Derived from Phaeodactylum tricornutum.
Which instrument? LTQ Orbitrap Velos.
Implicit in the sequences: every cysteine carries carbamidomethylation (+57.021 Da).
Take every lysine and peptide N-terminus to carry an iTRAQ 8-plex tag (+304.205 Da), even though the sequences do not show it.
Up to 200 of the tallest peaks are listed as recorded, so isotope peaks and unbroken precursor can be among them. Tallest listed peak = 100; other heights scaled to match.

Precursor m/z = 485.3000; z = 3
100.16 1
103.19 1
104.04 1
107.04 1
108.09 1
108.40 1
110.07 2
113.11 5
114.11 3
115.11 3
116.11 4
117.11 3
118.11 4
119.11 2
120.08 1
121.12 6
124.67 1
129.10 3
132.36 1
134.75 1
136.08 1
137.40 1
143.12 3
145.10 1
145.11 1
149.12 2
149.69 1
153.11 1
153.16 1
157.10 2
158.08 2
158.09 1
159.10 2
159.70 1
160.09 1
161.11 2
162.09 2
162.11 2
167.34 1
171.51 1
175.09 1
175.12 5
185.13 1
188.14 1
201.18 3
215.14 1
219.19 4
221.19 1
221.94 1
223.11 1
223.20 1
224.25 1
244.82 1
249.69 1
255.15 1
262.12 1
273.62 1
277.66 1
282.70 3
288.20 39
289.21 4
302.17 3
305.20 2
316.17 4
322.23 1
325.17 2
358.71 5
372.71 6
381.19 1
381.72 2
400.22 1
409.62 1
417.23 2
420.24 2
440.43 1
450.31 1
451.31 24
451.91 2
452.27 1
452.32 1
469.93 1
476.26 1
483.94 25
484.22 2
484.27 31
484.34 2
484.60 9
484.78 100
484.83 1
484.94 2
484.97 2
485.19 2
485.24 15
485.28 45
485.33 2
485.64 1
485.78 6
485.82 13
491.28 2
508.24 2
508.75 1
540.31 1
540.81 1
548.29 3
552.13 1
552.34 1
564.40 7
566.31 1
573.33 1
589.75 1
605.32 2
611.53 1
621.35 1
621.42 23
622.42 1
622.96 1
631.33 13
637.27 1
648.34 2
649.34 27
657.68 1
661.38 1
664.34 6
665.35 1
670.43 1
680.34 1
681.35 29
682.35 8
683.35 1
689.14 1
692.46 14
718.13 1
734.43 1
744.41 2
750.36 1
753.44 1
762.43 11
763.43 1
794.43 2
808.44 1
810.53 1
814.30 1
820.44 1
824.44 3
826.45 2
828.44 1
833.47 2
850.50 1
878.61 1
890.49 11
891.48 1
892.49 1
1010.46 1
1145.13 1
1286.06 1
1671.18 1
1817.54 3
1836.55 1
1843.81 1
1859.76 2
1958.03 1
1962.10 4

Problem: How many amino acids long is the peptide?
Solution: 9 residues.

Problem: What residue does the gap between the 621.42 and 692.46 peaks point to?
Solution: Gap 71.04: alanine (A), residue mass 71.04.

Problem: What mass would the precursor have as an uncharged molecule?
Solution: Subtract 1.00728 from the m/z and multiply the result by 3: 1452.878 Da.

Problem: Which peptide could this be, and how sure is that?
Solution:
- DAGTIAGLK: 0.99

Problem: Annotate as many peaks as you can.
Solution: tag reporter = 113.11, tag reporter = 114.11, tag reporter = 115.11, tag reporter = 116.11, tag reporter = 117.11, tag reporter = 118.11, tag reporter = 119.11, tag reporter = 121.12, int(IA) = 185.13, int(TI) = 215.14, y2(2+) = 282.70, b1 = 420.24, y1 = 451.31, y1 iso1 = 452.32, b2 = 491.28, b3 = 548.29, y2 = 564.40, a4 = 621.35, y3 = 621.42, y3 iso1 = 622.42, b4-H2O = 631.33, b4 = 649.34, y4 = 692.46, a5 = 734.43, b5-H2O = 744.41, b5 = 762.43, b5 iso1 = 763.43, b6 = 833.47, b7 = 890.49, b7 iso1 = 891.48, b7 iso2 = 892.49

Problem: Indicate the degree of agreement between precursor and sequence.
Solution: The expected m/z is 485.2993, making the error +1.4 ppm.